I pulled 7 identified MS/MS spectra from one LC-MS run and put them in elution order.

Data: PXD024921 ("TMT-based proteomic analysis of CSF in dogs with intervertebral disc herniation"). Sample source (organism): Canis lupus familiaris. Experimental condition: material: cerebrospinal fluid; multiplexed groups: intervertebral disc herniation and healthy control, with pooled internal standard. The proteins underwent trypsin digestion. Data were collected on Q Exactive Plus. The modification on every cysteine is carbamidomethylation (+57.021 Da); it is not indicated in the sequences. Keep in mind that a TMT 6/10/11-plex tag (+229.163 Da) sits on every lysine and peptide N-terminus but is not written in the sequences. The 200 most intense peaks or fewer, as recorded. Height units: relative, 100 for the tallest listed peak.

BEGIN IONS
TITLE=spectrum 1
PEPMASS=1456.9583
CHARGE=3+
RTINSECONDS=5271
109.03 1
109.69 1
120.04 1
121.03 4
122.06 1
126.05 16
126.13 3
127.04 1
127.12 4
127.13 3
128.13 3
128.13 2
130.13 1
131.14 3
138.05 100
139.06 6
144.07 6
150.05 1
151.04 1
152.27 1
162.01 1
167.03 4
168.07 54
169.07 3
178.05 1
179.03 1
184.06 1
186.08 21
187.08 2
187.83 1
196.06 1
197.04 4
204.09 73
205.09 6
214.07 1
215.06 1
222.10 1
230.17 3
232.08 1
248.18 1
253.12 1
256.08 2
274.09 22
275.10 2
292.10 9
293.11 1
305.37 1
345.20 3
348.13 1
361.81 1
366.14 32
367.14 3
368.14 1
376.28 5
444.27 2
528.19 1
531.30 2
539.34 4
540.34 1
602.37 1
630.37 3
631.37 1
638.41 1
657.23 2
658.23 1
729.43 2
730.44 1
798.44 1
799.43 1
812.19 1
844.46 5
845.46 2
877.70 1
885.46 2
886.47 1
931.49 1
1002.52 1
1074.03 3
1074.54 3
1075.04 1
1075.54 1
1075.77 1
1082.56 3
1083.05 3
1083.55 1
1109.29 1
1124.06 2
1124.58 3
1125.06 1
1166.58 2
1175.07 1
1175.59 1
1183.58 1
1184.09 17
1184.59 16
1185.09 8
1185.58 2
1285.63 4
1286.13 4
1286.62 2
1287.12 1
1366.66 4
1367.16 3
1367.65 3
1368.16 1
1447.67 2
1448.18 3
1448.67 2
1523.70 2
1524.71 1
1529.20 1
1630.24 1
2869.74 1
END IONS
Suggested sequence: DVSVVDSAN[Glycan:HexNAc4Hex5NeuAc2]YSCVYK, good
Order not fixed by the main ion series: N9-Y10, C12-V13
Matched peaks: 376.28: y1 +K, 539.34: y2 +Y, 798.44: y4 +CV, 885.46: y5 +S, 345.20: b1 +D, 444.27: b2 +V, 531.30: b3 +S, 630.37: b4 +V, 729.43: b5 +V, 844.46: b6 +D, 931.49: b7 +S, 1002.52: b8 +A, 1366.66: b11 +NYS, 602.37: a4, 138.05: HexNAc fragment oxonium, 144.07: HexNAc fragment oxonium, 168.07: HexNAc-2H2O oxonium, 186.08: HexNAc-H2O oxonium, 204.09: HexNAc oxonium, 274.09: NeuAc-H2O oxonium, 292.10: NeuAc oxonium, 366.14: HexHexNAc oxonium, 528.19: Hex2HexNAc oxonium, 657.23: HexHexNAcNeuAc oxonium, 1082.56: Y0++, 1184.09: Y1++, 1285.63: Y2++, 1447.67: Y4++, 230.17: whole tag, 126.13: reporter ion, 127.12: reporter ion, 127.13: reporter ion, 128.13: reporter ion, 128.13: reporter ion, 130.13: reporter ion, 131.14: reporter ion, 139.06: HexNAc fragment oxonium 13C, 169.07: HexNAc-2H2O oxonium 13C, 187.08: HexNAc-H2O oxonium 13C, 205.09: HexNAc oxonium 13C, 275.10: NeuAc-H2O oxonium 13C, 293.11: NeuAc oxonium 13C, 367.14: HexHexNAc oxonium 13C, 540.34: y2 13C, 631.37: b4 13C, 730.44: b5 13C, 845.46: b6 13C, 886.47: y5 13C, 1184.59: Y1++ 13C, 1185.09: Y1++ 13C2, 1185.58: Y1++ 13C3, 1286.13: Y2++ 13C, 1367.65: b11 13C, 1448.18: Y4++ 13C, 1448.67: Y4++ 13C2

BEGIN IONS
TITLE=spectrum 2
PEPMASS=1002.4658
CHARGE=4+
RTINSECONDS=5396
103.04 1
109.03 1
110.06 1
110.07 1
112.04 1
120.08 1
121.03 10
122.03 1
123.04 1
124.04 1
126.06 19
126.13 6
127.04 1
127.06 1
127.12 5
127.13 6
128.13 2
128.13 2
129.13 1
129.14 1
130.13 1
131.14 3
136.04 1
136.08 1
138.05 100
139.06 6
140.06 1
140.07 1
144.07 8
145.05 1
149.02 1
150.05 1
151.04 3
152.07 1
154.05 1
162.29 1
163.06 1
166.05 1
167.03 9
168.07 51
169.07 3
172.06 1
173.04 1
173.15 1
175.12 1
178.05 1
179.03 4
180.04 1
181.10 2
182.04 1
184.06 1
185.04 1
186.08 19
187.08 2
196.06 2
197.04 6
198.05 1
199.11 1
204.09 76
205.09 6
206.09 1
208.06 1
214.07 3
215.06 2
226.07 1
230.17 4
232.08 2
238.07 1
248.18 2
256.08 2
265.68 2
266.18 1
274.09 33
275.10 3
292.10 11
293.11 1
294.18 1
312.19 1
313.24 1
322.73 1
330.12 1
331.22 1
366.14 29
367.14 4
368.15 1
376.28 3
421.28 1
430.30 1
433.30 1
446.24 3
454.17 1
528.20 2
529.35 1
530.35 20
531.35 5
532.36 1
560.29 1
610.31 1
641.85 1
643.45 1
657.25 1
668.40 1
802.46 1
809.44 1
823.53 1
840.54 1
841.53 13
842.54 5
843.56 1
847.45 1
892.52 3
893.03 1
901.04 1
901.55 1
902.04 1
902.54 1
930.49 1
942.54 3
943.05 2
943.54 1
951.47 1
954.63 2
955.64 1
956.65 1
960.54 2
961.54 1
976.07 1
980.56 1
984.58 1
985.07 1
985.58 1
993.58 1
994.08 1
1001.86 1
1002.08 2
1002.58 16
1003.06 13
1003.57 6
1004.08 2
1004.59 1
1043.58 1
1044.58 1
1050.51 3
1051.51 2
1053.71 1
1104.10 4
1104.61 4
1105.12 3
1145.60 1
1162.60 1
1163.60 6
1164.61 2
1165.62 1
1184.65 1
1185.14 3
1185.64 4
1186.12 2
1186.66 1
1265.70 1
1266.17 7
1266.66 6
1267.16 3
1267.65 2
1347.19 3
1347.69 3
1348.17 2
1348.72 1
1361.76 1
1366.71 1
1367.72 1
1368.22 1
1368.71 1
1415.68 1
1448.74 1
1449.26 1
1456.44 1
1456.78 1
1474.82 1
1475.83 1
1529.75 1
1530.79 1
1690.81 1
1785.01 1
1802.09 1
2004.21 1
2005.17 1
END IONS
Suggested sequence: TDN[Glycan:HexNAc4Hex5NeuAc2]STVIPTLPGK selected as M+1, good
Order not fixed by the main ion series: T1-D2, N3-V6, P8-T9
Matched peaks: 376.28: y1 +K, 433.30: y2 +G, 530.35: y3 +P, 265.68: y3++, 643.45: y4 +L, 841.53: y6 +PT, 954.63: y7 +I, 446.24: b2 +TD, 960.54: b7, 138.05: HexNAc fragment oxonium, 144.07: HexNAc fragment oxonium, 168.07: HexNAc-2H2O oxonium, 186.08: HexNAc-H2O oxonium, 204.09: HexNAc oxonium, 274.09: NeuAc-H2O oxonium, 292.10: NeuAc oxonium, 366.14: HexHexNAc oxonium, 528.20: Hex2HexNAc oxonium, 657.25: HexHexNAcNeuAc oxonium, 901.04: Y0++, 1104.10: Y2++, 1185.14: Y3++, 1266.17: Y4++, 1347.19: Y5++, 181.10: internal PT-H2O, 199.11: internal PT, 294.18: internal IPT-H2O, 312.19: internal IPT, 230.17: whole tag, 126.13: reporter ion, 127.12: reporter ion, 127.13: reporter ion, 128.13: reporter ion, 128.13: reporter ion, 129.13: reporter ion, 129.14: reporter ion, 130.13: reporter ion, 131.14: reporter ion, 139.06: HexNAc fragment oxonium 13C, 140.06: HexNAc fragment oxonium 13C2, 169.07: HexNAc-2H2O oxonium 13C, 187.08: HexNAc-H2O oxonium 13C, 205.09: HexNAc oxonium 13C, 206.09: HexNAc oxonium 13C2, 266.18: y3++ 13C, 275.10: NeuAc-H2O oxonium 13C, 293.11: NeuAc oxonium 13C, 367.14: HexHexNAc oxonium 13C, 368.15: HexHexNAc oxonium 13C2, 531.35: y3 13C, 842.54: y6 13C, 901.55: Y0++ 13C, 902.04: Y0++ 13C2, 902.54: Y0++ 13C3, 955.64: y7 13C, 961.54: b7 13C, 1104.61: Y2++ 13C, 1105.12: Y2++ 13C2, 1185.64: Y3++ 13C, 1266.66: Y4++ 13C, 1267.16: Y4++ 13C2, 1267.65: Y4++ 13C3, 1347.69: Y5++ 13C

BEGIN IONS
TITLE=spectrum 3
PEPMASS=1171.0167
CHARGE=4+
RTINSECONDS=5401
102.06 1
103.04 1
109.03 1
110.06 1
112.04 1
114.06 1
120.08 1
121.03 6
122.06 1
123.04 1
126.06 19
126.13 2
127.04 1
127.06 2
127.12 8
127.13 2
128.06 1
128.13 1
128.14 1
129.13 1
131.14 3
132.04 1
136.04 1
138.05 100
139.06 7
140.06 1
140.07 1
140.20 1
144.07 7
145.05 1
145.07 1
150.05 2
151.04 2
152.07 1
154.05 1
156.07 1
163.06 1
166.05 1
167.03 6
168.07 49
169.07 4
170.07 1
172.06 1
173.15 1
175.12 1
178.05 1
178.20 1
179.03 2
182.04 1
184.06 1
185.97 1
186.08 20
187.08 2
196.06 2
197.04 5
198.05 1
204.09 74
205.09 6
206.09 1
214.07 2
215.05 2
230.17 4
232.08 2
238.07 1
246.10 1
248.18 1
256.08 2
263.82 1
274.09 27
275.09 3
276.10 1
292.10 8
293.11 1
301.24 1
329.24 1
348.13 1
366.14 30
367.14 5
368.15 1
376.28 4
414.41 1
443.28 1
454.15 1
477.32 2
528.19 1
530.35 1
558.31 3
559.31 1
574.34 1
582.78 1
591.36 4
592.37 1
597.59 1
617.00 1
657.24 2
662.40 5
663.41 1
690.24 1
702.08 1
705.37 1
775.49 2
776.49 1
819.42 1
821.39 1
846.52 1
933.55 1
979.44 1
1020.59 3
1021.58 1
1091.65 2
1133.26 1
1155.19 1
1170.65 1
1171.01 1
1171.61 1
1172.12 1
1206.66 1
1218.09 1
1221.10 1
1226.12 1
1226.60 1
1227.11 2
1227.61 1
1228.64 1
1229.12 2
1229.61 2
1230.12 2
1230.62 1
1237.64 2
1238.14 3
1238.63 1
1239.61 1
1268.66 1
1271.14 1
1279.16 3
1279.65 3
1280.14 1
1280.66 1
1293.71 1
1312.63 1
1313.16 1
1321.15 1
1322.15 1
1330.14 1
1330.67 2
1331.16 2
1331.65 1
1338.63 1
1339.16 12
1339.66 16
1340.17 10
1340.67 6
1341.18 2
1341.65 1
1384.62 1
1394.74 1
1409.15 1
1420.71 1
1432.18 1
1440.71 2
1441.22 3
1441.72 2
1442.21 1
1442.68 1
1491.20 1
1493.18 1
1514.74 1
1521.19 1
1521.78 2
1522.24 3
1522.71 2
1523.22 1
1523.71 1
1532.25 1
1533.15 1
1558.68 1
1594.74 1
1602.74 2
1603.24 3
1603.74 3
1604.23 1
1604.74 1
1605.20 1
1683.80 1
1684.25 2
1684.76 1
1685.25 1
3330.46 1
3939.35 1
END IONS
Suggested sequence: VNDFN[Glycan:HexNAc4Hex5NeuAc2]CTTSSVSSALANTK selected as M+2, good
Order not fixed by the main ion series: V1-D3, F4-V11, S12-A14
Matched peaks: 376.28: y1 +K, 477.32: y2 +T, 591.36: y3 +N, 662.40: y4 +A, 775.49: y5 +L, 1020.59: y8 +SSA, 558.31: b3 +VND, 138.05: HexNAc fragment oxonium, 144.07: HexNAc fragment oxonium, 168.07: HexNAc-2H2O oxonium, 186.08: HexNAc-H2O oxonium, 204.09: HexNAc oxonium, 274.09: NeuAc-H2O oxonium, 292.10: NeuAc oxonium, 366.14: HexHexNAc oxonium, 528.19: Hex2HexNAc oxonium, 657.24: HexHexNAcNeuAc oxonium, 1237.64: Y0++, 1440.71: Y2++, 230.17: whole tag, 126.13: reporter ion, 127.12: reporter ion, 127.13: reporter ion, 128.13: reporter ion, 128.14: reporter ion, 129.13: reporter ion, 131.14: reporter ion, 139.06: HexNAc fragment oxonium 13C, 140.06: HexNAc fragment oxonium 13C2, 145.07: HexNAc fragment oxonium 13C, 169.07: HexNAc-2H2O oxonium 13C, 187.08: HexNAc-H2O oxonium 13C, 205.09: HexNAc oxonium 13C, 206.09: HexNAc oxonium 13C2, 275.09: NeuAc-H2O oxonium 13C, 276.10: NeuAc-H2O oxonium 13C2, 293.11: NeuAc oxonium 13C, 367.14: HexHexNAc oxonium 13C, 368.15: HexHexNAc oxonium 13C2, 559.31: b3 13C, 592.37: y3 13C, 663.41: y4 13C, 776.49: y5 13C, 1021.58: y8 13C, 1238.14: Y0++ 13C, 1238.63: Y0++ 13C2, 1441.22: Y2++ 13C, 1441.72: Y2++ 13C2

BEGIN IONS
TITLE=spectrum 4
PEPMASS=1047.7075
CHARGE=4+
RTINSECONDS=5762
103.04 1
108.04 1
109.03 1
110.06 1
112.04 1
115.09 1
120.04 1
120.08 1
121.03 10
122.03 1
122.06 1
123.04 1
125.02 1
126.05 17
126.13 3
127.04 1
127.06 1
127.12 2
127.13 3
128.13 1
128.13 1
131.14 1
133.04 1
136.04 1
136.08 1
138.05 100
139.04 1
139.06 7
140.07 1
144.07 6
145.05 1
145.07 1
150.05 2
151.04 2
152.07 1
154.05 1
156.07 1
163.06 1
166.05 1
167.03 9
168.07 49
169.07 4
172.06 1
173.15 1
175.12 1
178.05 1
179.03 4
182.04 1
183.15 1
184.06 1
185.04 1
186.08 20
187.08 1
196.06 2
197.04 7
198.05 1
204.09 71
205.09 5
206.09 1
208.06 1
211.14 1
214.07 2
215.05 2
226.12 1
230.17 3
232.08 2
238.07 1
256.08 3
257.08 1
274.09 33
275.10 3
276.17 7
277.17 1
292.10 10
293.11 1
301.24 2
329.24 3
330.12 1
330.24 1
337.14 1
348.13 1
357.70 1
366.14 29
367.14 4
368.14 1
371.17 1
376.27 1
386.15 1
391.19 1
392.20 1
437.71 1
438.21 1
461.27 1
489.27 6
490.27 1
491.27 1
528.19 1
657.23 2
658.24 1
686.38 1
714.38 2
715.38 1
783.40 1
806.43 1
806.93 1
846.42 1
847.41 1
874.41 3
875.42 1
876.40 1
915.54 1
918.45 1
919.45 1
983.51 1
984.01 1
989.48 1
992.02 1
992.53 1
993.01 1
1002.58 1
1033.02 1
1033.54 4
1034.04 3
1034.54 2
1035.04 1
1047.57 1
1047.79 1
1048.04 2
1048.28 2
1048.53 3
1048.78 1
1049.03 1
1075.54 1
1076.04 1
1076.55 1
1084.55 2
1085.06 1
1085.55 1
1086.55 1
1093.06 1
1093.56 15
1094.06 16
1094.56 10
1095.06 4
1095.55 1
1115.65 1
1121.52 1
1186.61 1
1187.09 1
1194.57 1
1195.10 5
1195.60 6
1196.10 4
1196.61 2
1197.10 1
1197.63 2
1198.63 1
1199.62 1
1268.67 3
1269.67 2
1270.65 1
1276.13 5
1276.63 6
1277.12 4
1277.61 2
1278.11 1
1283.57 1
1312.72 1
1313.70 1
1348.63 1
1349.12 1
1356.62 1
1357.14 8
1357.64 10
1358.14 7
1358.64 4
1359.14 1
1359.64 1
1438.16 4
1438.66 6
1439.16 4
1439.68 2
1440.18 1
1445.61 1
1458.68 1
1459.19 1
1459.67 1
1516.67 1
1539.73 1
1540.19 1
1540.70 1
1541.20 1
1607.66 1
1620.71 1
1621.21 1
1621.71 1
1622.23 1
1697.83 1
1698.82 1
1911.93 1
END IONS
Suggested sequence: VCPQCPLLAPLN[Glycan:HexNAc4Hex5NeuAc2]DTR, good
Order not fixed by the main ion series: P3-Q4, P6-L7, P10-D13
Matched peaks: 175.12: y1 +R, 276.17: y2 +T, 329.24: b1 +V, 489.27: b2 +C, 714.38: b4 +PQ, 874.41: b5 +C, 1084.55: b7 +PL, 1197.63: b8 +L, 1268.67: b9 +A, 301.24: a1, 686.38: a4, 846.42: a5, 138.05: HexNAc fragment oxonium, 144.07: HexNAc fragment oxonium, 168.07: HexNAc-2H2O oxonium, 186.08: HexNAc-H2O oxonium, 204.09: HexNAc oxonium, 274.09: NeuAc-H2O oxonium, 292.10: NeuAc oxonium, 366.14: HexHexNAc oxonium, 528.19: Hex2HexNAc oxonium, 657.23: HexHexNAcNeuAc oxonium, 992.02: Y0++, 1093.56: Y1++, 1195.10: Y2++, 1276.13: Y3++, 1357.14: Y4++, 183.15: internal PL-CO, 211.14: internal PL, 226.12: internal PQ, 371.17: internal CPL, 386.15: internal CPQ, 133.04: imm. C(cam), 230.17: whole tag, 126.13: reporter ion, 127.12: reporter ion, 127.13: reporter ion, 128.13: reporter ion, 128.13: reporter ion, 131.14: reporter ion, 139.06: HexNAc fragment oxonium 13C, 145.07: HexNAc fragment oxonium 13C, 169.07: HexNAc-2H2O oxonium 13C, 187.08: HexNAc-H2O oxonium 13C, 205.09: HexNAc oxonium 13C, 206.09: HexNAc oxonium 13C2, 275.10: NeuAc-H2O oxonium 13C, 277.17: y2 13C, 293.11: NeuAc oxonium 13C, 330.24: b1 13C, 367.14: HexHexNAc oxonium 13C, 368.14: HexHexNAc oxonium 13C2, 490.27: b2 13C, 658.24: HexHexNAcNeuAc oxonium 13C, 715.38: b4 13C, 875.42: b5 13C, 992.53: Y0++ 13C, 1085.55: b7 13C, 1094.06: Y1++ 13C, 1094.56: Y1++ 13C2, 1095.06: Y1++ 13C3, 1195.60: Y2++ 13C, 1196.10: Y2++ 13C2, 1196.61: Y2++ 13C3, 1198.63: b8 13C, 1269.67: b9 13C, 1276.63: Y3++ 13C, 1277.12: Y3++ 13C2, 1357.64: Y4++ 13C, 1358.14: Y4++ 13C2, 1358.64: Y4++ 13C3

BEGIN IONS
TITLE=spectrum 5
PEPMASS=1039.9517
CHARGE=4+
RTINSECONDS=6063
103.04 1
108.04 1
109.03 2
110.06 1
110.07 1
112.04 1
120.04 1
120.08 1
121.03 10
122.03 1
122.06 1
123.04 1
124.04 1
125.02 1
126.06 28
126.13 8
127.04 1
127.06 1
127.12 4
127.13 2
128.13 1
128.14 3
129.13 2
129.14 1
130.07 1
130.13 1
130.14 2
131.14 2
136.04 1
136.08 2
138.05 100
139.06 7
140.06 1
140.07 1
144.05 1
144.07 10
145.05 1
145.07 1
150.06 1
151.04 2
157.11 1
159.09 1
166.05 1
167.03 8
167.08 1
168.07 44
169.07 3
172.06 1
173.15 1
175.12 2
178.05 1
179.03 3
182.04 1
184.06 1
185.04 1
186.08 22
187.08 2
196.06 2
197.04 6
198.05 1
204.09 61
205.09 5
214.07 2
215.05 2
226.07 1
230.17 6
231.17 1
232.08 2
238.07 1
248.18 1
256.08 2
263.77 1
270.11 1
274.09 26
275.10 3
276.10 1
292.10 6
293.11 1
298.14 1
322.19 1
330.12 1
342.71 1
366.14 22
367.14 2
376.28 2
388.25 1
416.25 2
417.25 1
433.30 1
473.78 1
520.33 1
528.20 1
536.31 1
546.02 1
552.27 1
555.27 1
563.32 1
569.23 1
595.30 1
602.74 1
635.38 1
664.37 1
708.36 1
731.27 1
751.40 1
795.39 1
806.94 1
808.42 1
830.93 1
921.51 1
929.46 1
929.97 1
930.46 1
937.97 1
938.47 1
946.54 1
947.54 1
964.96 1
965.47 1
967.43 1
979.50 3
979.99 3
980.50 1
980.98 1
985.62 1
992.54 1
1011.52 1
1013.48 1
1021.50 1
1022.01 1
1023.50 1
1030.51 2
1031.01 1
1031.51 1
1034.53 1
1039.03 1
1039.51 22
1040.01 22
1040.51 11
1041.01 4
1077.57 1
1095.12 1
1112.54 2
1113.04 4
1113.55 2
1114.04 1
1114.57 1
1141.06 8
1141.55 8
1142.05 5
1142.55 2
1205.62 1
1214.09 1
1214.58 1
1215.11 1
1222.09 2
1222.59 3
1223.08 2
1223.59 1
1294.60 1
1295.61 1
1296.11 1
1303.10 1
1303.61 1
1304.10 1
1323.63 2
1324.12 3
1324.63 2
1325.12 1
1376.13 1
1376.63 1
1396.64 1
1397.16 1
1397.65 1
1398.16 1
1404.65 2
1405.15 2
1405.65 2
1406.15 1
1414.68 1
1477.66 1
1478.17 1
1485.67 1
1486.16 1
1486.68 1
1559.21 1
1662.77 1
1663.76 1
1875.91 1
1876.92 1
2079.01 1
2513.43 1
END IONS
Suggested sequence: WFTSGLASNSSWFR carrying about 2280 Da of N-glycan of unsettled composition, taking the precursor as the M+2 isotope peak, good
Matched peaks: 175.12: y1 +R, 416.25: b1 +W, 563.32: b2 +F, 664.37: b3 +T, 992.54: b7, 157.11: y1-H2O, 138.05: HexNAc fragment oxonium, 144.07: HexNAc fragment oxonium, 168.07: HexNAc-2H2O oxonium, 186.08: HexNAc-H2O oxonium, 204.09: HexNAc oxonium, 366.14: HexHexNAc oxonium, 937.97: Y0++, 1112.54: Y1+Fuc++, 1141.06: Y2++, 1214.09: Y2+Fuc++, 1303.10: Y4++, 120.08: imm. F, 230.17: whole tag, 126.13: reporter ion, 127.12: reporter ion, 127.13: reporter ion, 128.13: reporter ion, 128.14: reporter ion, 129.13: reporter ion, 129.14: reporter ion, 130.13: reporter ion, 130.14: reporter ion, 131.14: reporter ion, 139.06: HexNAc fragment oxonium 13C, 140.06: HexNAc fragment oxonium 13C2, 145.07: HexNAc fragment oxonium 13C, 169.07: HexNAc-2H2O oxonium 13C, 187.08: HexNAc-H2O oxonium 13C, 205.09: HexNAc oxonium 13C, 231.17: whole tag 13C, 367.14: HexHexNAc oxonium 13C, 417.25: b1 13C, 938.47: Y0++ 13C, 1113.04: Y1+Fuc++ 13C, 1113.55: Y1+Fuc++ 13C2, 1141.55: Y2++ 13C, 1142.05: Y2++ 13C2, 1142.55: Y2++ 13C3, 1214.58: Y2+Fuc++ 13C, 1303.61: Y4++ 13C

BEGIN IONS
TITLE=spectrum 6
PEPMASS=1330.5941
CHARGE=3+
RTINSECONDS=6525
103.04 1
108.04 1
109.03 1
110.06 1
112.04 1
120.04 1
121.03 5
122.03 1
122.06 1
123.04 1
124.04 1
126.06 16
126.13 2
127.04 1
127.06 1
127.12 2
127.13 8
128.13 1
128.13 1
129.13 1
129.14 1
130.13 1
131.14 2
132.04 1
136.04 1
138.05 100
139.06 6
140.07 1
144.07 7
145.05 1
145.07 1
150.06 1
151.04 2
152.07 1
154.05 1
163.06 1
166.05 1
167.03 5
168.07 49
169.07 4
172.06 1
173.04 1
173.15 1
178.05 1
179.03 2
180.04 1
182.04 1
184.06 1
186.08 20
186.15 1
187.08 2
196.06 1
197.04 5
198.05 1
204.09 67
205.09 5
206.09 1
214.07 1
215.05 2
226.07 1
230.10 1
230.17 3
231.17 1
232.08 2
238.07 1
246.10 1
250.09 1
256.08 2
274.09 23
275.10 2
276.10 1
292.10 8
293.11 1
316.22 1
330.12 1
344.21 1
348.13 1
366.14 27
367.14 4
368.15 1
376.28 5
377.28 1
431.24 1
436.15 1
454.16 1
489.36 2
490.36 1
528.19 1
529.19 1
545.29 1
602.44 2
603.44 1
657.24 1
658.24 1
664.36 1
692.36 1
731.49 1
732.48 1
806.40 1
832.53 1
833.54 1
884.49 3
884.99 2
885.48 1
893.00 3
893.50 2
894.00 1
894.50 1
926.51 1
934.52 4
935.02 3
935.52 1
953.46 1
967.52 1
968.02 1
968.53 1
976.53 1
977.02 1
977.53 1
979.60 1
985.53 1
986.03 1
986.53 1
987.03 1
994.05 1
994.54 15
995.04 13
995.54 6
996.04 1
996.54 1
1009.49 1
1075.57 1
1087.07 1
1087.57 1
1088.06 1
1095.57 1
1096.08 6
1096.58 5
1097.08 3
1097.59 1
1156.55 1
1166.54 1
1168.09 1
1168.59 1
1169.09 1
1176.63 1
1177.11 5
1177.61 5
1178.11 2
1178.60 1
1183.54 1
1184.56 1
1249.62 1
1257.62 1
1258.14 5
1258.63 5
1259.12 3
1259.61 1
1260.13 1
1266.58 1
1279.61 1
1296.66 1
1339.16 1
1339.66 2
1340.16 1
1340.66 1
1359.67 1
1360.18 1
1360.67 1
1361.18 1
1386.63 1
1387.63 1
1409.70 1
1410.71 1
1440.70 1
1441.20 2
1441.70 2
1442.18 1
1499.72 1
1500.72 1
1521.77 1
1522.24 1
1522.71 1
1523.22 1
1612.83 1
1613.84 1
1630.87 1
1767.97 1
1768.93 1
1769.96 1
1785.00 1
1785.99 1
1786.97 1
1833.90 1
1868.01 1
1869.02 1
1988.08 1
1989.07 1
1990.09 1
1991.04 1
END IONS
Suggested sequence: NSNFN[Glycan:HexNAc4Hex5NeuAc2]FTELLK, good
Order not fixed by the main ion series: S2-F6, T7-E8
Matched peaks: 376.28: y1 +K, 489.36: y2 +L, 602.44: y3 +L, 832.53: y5 +TE, 344.21: b1 +N, 138.05: HexNAc fragment oxonium, 144.07: HexNAc fragment oxonium, 168.07: HexNAc-2H2O oxonium, 186.08: HexNAc-H2O oxonium, 204.09: HexNAc oxonium, 274.09: NeuAc-H2O oxonium, 292.10: NeuAc oxonium, 366.14: HexHexNAc oxonium, 528.19: Hex2HexNAc oxonium, 657.24: HexHexNAcNeuAc oxonium, 893.00: Y0++, 994.54: Y1++, 1096.08: Y2++, 1177.11: Y3++, 1258.14: Y4++, 1339.16: Y5++, 1785.00: Y0, 1988.08: Y1, 230.17: whole tag, 126.13: reporter ion, 127.12: reporter ion, 127.13: reporter ion, 128.13: reporter ion, 128.13: reporter ion, 129.13: reporter ion, 129.14: reporter ion, 130.13: reporter ion, 131.14: reporter ion, 139.06: HexNAc fragment oxonium 13C, 145.07: HexNAc fragment oxonium 13C, 169.07: HexNAc-2H2O oxonium 13C, 187.08: HexNAc-H2O oxonium 13C, 205.09: HexNAc oxonium 13C, 206.09: HexNAc oxonium 13C2, 231.17: whole tag 13C, 275.10: NeuAc-H2O oxonium 13C, 276.10: NeuAc-H2O oxonium 13C2, 293.11: NeuAc oxonium 13C, 367.14: HexHexNAc oxonium 13C, 368.15: HexHexNAc oxonium 13C2, 377.28: y1 13C, 490.36: y2 13C, 529.19: Hex2HexNAc oxonium 13C, 603.44: y3 13C, 658.24: HexHexNAcNeuAc oxonium 13C, 833.54: y5 13C, 893.50: Y0++ 13C, 894.00: Y0++ 13C2, 995.04: Y1++ 13C, 995.54: Y1++ 13C2, 996.04: Y1++ 13C3, 1096.58: Y2++ 13C, 1097.08: Y2++ 13C2, 1097.59: Y2++ 13C3, 1177.61: Y3++ 13C, 1178.11: Y3++ 13C2, 1178.60: Y3++ 13C3, 1258.63: Y4++ 13C, 1259.12: Y4++ 13C2, 1259.61: Y4++ 13C3, 1339.66: Y5++ 13C, 1340.16: Y5++ 13C2, 1340.66: Y5++ 13C3, 1785.99: Y0 13C, 1786.97: Y0 13C2, 1989.07: Y1 13C, 1990.09: Y1 13C2

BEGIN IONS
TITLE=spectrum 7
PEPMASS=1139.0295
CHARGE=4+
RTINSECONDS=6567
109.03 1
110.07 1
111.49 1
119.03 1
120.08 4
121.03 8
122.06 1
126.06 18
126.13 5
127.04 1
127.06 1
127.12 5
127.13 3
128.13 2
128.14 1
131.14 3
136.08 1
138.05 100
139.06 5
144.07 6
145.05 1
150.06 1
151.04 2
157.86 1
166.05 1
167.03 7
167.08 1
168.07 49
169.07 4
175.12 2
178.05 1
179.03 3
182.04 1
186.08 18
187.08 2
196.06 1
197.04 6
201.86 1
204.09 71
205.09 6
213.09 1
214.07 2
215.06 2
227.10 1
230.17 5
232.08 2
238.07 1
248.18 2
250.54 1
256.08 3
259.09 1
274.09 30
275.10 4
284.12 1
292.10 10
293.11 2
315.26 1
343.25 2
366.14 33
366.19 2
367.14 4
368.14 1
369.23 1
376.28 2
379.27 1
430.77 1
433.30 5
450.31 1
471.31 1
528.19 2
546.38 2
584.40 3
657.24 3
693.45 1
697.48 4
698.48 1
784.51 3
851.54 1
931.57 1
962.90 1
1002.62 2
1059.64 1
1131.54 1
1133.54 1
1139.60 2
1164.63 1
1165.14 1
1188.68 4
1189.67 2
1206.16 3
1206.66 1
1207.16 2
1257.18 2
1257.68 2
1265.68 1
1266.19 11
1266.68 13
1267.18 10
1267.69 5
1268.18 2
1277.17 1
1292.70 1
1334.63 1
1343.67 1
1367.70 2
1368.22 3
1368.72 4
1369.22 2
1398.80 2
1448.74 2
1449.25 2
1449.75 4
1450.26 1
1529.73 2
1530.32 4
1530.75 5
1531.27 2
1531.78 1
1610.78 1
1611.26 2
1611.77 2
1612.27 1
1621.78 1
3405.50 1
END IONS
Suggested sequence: IQLLSFAGEPLPQNSSLER with an N-glycan of about 2223 Da, composition not settled, taking the precursor as the M+2 isotope peak, good
Matched peaks: 175.12: y1 +R, 343.25: b1 +I, 471.31: b2 +Q, 584.40: b3 +L, 697.48: b4 +L, 784.51: b5 +S, 931.57: b6 +F, 1002.62: b7 +A, 1059.64: b8 +G, 1188.68: b9 +E, 1398.80: b11 +PL, 315.26: a1, 138.05: HexNAc fragment oxonium, 144.07: HexNAc fragment oxonium, 168.07: HexNAc-2H2O oxonium, 186.08: HexNAc-H2O oxonium, 204.09: HexNAc oxonium, 366.14: HexHexNAc oxonium, 528.19: Hex2HexNAc oxonium, 1164.63: Y0++, 1266.19: Y1++, 1367.70: Y2++, 1448.74: Y3++, 1610.78: Y5++, 284.12: internal GEP, 120.08: imm. F, 230.17: whole tag, 126.13: reporter ion, 127.12: reporter ion, 127.13: reporter ion, 128.13: reporter ion, 128.14: reporter ion, 131.14: reporter ion, 139.06: HexNAc fragment oxonium 13C, 169.07: HexNAc-2H2O oxonium 13C, 187.08: HexNAc-H2O oxonium 13C, 205.09: HexNAc oxonium 13C, 367.14: HexHexNAc oxonium 13C, 368.14: HexHexNAc oxonium 13C2, 698.48: b4 13C, 1165.14: Y0++ 13C, 1189.67: b9 13C, 1266.68: Y1++ 13C, 1267.18: Y1++ 13C2, 1449.25: Y3++ 13C, 1449.75: Y3++ 13C2, 1450.26: Y3++ 13C3